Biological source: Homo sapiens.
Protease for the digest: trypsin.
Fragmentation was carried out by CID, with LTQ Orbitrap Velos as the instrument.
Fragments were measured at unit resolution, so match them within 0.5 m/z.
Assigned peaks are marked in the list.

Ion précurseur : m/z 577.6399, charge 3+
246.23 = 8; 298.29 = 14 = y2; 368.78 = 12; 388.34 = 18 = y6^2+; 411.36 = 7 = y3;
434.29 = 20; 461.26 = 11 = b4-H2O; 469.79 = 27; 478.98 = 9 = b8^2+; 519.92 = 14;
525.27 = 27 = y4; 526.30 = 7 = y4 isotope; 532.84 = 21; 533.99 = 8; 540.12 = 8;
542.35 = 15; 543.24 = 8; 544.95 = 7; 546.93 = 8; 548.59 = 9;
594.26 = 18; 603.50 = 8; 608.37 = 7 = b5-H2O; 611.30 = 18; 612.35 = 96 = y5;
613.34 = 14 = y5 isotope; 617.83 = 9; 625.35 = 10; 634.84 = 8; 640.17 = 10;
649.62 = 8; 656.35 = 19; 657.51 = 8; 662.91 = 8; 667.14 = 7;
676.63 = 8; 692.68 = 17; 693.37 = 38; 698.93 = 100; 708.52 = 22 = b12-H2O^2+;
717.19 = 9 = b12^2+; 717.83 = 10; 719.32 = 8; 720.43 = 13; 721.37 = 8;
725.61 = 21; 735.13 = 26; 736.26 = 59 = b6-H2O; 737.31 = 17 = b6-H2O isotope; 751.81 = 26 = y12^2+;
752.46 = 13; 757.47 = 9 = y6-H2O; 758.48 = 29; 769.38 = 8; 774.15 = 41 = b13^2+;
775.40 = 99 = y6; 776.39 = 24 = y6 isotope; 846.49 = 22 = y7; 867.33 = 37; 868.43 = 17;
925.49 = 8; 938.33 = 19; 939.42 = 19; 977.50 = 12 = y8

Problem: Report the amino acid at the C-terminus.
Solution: That is arginine (R).

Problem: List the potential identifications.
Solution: EVNK[Label:13C(6)15N(2)]FQMAYSNLLR[Label:13C(6)15N(4)]
Posterior probability: 99%
Next best: none